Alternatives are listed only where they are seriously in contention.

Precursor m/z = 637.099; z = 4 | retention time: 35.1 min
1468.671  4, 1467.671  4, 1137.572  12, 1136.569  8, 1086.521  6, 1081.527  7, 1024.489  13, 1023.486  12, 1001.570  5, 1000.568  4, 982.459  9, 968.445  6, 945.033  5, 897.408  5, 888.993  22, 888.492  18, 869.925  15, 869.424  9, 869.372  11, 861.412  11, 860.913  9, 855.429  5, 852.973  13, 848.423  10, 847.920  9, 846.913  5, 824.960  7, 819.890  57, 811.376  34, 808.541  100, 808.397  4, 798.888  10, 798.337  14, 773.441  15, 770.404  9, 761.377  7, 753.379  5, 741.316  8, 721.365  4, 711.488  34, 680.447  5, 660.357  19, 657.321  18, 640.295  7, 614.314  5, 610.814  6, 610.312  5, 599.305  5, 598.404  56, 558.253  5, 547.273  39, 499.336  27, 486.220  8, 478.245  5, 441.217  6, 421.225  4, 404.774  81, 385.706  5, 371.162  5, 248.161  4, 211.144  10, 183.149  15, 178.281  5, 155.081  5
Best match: (+43.01)-KAGEEVIAGPERENDVPLVVRPK (35%); or other (65%)
Measured neutral mass: 2544.367 Da
Identified fragments: 155.081 -> int(GP); 183.149 -> int(PL-CO); 211.144 -> int(PL); 385.706 -> b7 2+; 404.774 -> y7 2+; 421.225 -> b8 2+; 441.217 -> b9-NH3 2+; 499.336 -> y4; 558.253 -> b5; 598.404 -> y5; 640.295 -> b6-NH3; 657.321 -> b6; 711.488 -> y6; 741.316 -> int(PEREND); 753.379 -> b7-NH3; 770.404 -> b7; 808.541 -> y7; 811.376 -> b15-NH3 2+; 819.890 -> b15 2+; 852.973 -> y15 2+; 860.913 -> b16-NH3 2+; 861.412 -> b16-NH3 2+ M+1; 869.424 -> b16 2+; 869.925 -> b16 2+ M+1; 888.492 -> y16 2+; 888.993 -> y16 2+ M+1; 945.033 -> y17 2+

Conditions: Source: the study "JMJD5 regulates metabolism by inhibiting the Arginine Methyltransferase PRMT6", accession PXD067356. The study's record names Homo sapiens and Mus musculus. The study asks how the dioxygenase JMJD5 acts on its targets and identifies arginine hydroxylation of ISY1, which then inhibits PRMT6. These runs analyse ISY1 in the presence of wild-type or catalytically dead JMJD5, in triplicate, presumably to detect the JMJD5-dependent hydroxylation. Experimental condition: genotype: JMJD5 wild type. Protease used: trypsin. The spectra come from Orbitrap Fusion Lumos, and fragmentation was by HCD.